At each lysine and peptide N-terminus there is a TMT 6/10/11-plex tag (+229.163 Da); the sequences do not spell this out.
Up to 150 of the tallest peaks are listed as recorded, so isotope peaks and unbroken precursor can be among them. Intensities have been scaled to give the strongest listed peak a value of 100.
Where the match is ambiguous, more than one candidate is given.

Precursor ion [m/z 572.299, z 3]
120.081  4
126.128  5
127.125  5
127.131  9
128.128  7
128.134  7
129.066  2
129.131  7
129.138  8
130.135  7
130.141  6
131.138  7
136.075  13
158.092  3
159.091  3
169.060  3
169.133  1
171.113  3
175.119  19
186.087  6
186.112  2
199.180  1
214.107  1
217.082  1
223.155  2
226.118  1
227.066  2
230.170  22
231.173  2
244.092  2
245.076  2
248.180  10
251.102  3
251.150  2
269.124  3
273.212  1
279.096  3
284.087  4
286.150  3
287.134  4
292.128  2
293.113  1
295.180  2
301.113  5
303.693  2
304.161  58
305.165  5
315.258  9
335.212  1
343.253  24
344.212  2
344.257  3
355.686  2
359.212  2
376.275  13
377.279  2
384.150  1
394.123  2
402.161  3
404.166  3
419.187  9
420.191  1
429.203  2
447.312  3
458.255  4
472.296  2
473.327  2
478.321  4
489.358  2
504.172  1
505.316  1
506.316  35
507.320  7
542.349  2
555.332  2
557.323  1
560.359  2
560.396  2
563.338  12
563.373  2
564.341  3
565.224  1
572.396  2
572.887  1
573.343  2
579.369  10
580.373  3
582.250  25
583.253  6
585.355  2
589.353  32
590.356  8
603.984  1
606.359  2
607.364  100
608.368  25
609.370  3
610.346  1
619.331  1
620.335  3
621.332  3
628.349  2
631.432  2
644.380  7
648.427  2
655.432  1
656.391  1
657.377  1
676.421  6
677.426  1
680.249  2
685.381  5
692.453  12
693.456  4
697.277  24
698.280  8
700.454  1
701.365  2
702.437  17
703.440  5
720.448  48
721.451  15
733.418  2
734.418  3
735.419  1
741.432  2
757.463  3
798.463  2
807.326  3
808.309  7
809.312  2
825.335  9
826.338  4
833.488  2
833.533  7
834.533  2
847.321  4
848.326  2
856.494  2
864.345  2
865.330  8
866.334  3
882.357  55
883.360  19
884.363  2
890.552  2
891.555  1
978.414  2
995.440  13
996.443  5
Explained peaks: [(175.119, "y1"), (304.161, "y2"), (419.187, "y3"), (582.250, "y4"), (697.277, "y5"), (825.335, "y6"), (882.357, "y7"), (995.440, "y8"), (343.253, "b1"), (506.316, "b2"), (607.364, "b3"), (720.448, "b4"), (833.533, "b5"), (890.552, "b6"), (158.092, "y1-17"), (286.150, "y2-18"), (287.134, "y2-17"), (402.161, "y3-17"), (565.224, "y4-17"), (680.249, "y5-17"), (807.326, "y6-18"), (808.309, "y6-17"), (404.166, "y6-18(2+)"), (864.345, "y7-18"), (865.330, "y7-17"), (978.414, "y8-17"), (589.353, "b3-18"), (702.437, "b4-18"), (315.258, "a1"), (478.321, "a2"), (579.369, "a3"), (692.453, "a4"), (171.113, "int. LG"), (186.087, "int. GQ"), (217.082, "int. DE-28"), (227.066, "int. DE-18"), (244.092, "int. QD"), (245.076, "int. DE"), (251.102, "int. DY-28"), (279.096, "int. DY"), (301.113, "int. GQD"), (394.123, "int. DYD"), (136.075, "imm. Y"), (230.170, "whole tag"), (126.128, "reporter ion"), (127.125, "reporter ion"), (127.131, "reporter ion"), (128.128, "reporter ion"), (128.134, "reporter ion"), (129.131, "reporter ion"), (129.138, "reporter ion"), (130.135, "reporter ion"), (130.141, "reporter ion"), (131.138, "reporter ion"), (231.173, "whole tag iso1"), (305.165, "y2 iso1"), (344.257, "b1 iso1"), (420.191, "y3 iso1"), (507.320, "b2 iso1"), (580.373, "a3 iso1"), (583.253, "y4 iso1"), (590.356, "b3-18 iso1"), (608.368, "b3 iso1"), (609.370, "b3 iso2"), (693.456, "a4 iso1"), (698.280, "y5 iso1"), (703.440, "b4-18 iso1"), (721.451, "b4 iso1"), (809.312, "y6-17 iso1"), (826.338, "y6 iso1"), (834.533, "b5 iso1"), (866.334, "y7-17 iso1"), (883.360, "y7 iso1"), (884.363, "y7 iso2"), (891.555, "b6 iso1"), (996.443, "y8 iso1")]
Sequence: IYTILGQDYDER (99%)
Calculated mass: 1713.8777 Da
Bonds covered: 11 of 11
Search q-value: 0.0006
Protein match: Prohibitin 1 (Phb1, P24156)
Taxon: Drosophila melanogaster
Order taken from the database: none

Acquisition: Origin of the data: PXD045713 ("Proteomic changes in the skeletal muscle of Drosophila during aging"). Species: Drosophila melanogaster. Sample details: run type: fraction series; strain: w1118; material: thorax (skeletal muscle), male; mixed conditions: age 1 week and 8 weeks; fraction: 1. Cleavage enzyme: trypsin. Tandem mass spectra were obtained on Orbitrap Fusion by means of HCD fragmentation.